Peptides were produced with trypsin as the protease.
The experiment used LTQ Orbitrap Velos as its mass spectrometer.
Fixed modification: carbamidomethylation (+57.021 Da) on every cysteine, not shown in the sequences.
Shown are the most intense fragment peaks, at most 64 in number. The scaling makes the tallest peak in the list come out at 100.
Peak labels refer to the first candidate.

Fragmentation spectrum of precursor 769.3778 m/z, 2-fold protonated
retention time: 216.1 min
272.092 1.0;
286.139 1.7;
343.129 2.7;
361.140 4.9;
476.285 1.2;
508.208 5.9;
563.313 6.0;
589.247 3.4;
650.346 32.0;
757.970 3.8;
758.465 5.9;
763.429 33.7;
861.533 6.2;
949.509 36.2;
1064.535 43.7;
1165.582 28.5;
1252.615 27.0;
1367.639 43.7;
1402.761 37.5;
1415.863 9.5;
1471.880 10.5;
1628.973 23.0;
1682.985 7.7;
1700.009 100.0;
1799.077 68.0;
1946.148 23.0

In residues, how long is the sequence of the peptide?
The peptide has 14 residues.

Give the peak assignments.
476.285 y4
563.313 y5
650.346 y6
763.429 y7
949.509 y8
1064.535 y9
1165.582 y10
1252.615 y11
1367.639 y12
286.139 b3
589.247 b6

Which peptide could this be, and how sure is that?
VADSTDWISSSLTR (high)

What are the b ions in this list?
b3 and b6.

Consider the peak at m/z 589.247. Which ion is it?
It is b6 at m/z 589.247: the first 6 residues (VADSTD), charge 1+.